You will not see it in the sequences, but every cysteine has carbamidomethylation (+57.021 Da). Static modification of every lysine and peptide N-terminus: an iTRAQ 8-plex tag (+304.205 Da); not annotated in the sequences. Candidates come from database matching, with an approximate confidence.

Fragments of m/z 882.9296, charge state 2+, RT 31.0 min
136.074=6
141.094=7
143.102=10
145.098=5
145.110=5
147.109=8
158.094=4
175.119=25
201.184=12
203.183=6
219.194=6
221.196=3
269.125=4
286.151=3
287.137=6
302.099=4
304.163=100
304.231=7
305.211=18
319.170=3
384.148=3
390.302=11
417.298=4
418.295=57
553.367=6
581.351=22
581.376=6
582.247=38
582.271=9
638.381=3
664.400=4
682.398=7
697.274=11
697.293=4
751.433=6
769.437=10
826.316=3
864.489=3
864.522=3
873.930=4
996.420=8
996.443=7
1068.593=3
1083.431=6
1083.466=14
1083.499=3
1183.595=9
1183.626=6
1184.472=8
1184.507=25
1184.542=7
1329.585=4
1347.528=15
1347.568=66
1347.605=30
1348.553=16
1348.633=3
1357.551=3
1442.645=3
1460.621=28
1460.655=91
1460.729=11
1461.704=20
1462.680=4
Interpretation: IYTSIGEDYDER
Confidence in the match: 0.99
Modified residues: only the fixed ones | From protein: Prohibitin 1 (Phb1, P67778) | Protein's organism: Mus musculus | Neutral mass: 1763.845 Da | Order taken from the database: I5-G6, Y9-D10
Labelled peaks:
| m/z | ion |
|---|---|
| 175.119 | y1 +R |
| 304.163 | y2 +E |
| 582.247 | y4 +YD |
| 697.274 | y5 +D |
| 826.316 | y6 +E |
| 996.420 | y8 +IG |
| 1083.466 | y9 +S |
| 1184.507 | y10 +T |
| 1347.568 | y11 +Y |
| 418.295 | b1 +I |
| 581.351 | b2 +Y |
| 682.398 | b3 +T |
| 769.437 | b4 +S |
| 1068.593 | b7 +IGE |
| 1183.626 | b8 +D |
| 1461.704 | b10 +YD |
| 158.094 | y1-NH3 |
| 286.151 | y2-H2O |
| 287.137 | y2-NH3 |
| 1329.585 | y11-H2O |
| 664.400 | b3-H2O |
| 751.433 | b4-H2O |
| 864.522 | b5-H2O |
| 390.302 | a1 |
| 553.367 | a2 |
| 873.930 | parent-H2O^2 |
| 302.099 | int(GED) |
| 136.074 | imm(Y) |
| 305.211 | cleaved tag |

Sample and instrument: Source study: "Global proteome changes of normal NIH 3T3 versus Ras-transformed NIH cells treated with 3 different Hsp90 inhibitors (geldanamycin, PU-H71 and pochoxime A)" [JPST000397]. The sample material stems from Mus musculus. Sample conditions: material: cultured fibroblast cells; time: 24 h treatment; medium: DMEM with 10% fetal bovine serum; mixed in run: normal NIH-3T3 and Ras-transformed NIH-3T3 cells treated with vehicle (DMSO), geldanamycin, PU-H71 or pochoxime A. Protease used: trypsin. Tandem mass spectra were obtained on TripleTOF 5600.